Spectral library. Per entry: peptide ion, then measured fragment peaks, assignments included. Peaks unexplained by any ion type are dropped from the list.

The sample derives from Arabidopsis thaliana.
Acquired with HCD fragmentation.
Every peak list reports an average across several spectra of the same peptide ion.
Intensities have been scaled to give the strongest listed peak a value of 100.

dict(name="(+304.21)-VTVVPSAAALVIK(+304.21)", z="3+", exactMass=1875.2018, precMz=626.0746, peaks=[(157.10, 9, "int. PS-CO"), (167.08, 32, "int. PS-H2O"), (185.09, 16, "int. PS"), (238.12, 54, "int. PSA-H2O"), (256.13, 26, "int. PSA"), (305.21, 10, "intact tag"), (327.17, 20, "int. PSAA"), (398.20, 6, "int. PSAAA"), (404.28, 47, "b1"), (451.31, 46, "y1"), (487.31, 24, "b2-H2O"), (505.32, 31, "b2"), (564.40, 25, "y2"), (586.38, 23, "b3-H2O"), (604.39, 69, "b3"), (703.46, 100, "b4")])
Chance of being right: 0.99

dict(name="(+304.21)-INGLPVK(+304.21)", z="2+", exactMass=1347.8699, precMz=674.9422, peaks=[(285.16, 18, "int. NGL"), (305.21, 47, "intact tag"), (390.30, 26, "a1"), (418.29, 100, "b1"), (451.32, 96, "y1"), (532.34, 34, "b2"), (589.36, 92, "b3"), (647.44, 63, "y3"), (702.44, 53, "b4")])
Chance of being right: 0.99